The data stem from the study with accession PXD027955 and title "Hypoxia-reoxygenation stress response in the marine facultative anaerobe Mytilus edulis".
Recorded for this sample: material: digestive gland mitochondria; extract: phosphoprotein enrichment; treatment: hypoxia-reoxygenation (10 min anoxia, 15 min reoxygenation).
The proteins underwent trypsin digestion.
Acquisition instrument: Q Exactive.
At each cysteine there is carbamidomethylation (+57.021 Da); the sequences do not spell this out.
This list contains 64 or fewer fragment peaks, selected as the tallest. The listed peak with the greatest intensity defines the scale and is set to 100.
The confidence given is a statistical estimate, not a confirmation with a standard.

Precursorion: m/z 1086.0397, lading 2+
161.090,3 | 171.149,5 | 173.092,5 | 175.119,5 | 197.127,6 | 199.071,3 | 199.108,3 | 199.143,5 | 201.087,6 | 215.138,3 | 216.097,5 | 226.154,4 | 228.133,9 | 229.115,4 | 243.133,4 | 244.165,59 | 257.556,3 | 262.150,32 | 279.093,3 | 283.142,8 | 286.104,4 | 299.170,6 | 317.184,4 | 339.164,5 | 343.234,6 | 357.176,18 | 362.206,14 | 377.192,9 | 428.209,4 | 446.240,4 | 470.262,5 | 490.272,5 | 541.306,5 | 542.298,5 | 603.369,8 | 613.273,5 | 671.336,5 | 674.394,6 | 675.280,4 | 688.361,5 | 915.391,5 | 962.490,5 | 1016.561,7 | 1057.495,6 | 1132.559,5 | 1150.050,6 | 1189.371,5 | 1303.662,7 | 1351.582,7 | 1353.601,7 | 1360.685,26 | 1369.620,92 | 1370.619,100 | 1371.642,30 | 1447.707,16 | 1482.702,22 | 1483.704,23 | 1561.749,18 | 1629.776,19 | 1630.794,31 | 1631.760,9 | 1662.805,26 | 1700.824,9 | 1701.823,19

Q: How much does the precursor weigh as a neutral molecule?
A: 2170.065 Da, from (m/z − 1.00728) × 2.

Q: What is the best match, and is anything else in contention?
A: VVYFTNSGSEANDLALLMAR
Confidence in the match: secure, 99%
Close rivals: none

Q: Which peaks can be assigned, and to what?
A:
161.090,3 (n/a) | 171.149,5 (a2) | 173.092,5 (n/a) | 175.119,5 (y1) | 197.127,6 (n/a) | 199.071,3 (n/a) | 199.108,3 (n/a) | 199.143,5 (b2) | 201.087,6 (n/a) | 215.138,3 (n/a) | 216.097,5 (n/a) | 226.154,4 (n/a) | 228.133,9 (n/a) | 229.115,4 (n/a) | 243.133,4 (n/a) | 244.165,59 (n/a) | 257.556,3 (n/a) | 262.150,32 (n/a) | 279.093,3 (n/a) | 283.142,8 (n/a) | 286.104,4 (n/a) | 299.170,6 (n/a) | 317.184,4 (n/a) | 339.164,5 (n/a) | 343.234,6 (n/a) | 357.176,18 (n/a) | 362.206,14 (b3) | 377.192,9 (y3) | 428.209,4 (n/a) | 446.240,4 (n/a) | 470.262,5 (n/a) | 490.272,5 (y4) | 541.306,5 (n/a) | 542.298,5 (n/a) | 603.369,8 (y5) | 613.273,5 (n/a) | 671.336,5 (n/a) | 674.394,6 (y6) | 675.280,4 (n/a) | 688.361,5 (n/a) | 915.391,5 (n/a) | 962.490,5 (n/a) | 1016.561,7 (y9) | 1057.495,6 (n/a) | 1132.559,5 (n/a) | 1150.050,6 (n/a) | 1189.371,5 (n/a) | 1303.662,7 (y12) | 1351.582,7 (n/a) | 1353.601,7 (n/a) | 1360.685,26 (y13) | 1369.620,92 (n/a) | 1370.619,100 (n/a) | 1371.642,30 (n/a) | 1447.707,16 (y14) | 1482.702,22 (n/a) | 1483.704,23 (n/a) | 1561.749,18 (y15) | 1629.776,19 (n/a) | 1630.794,31 (n/a) | 1631.760,9 (n/a) | 1662.805,26 (y16) | 1700.824,9 (n/a) | 1701.823,19 (n/a)

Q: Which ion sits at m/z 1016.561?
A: The peak at m/z 1016.561 is y9: the last 9 residues (NDLALLMAR), charge 1+.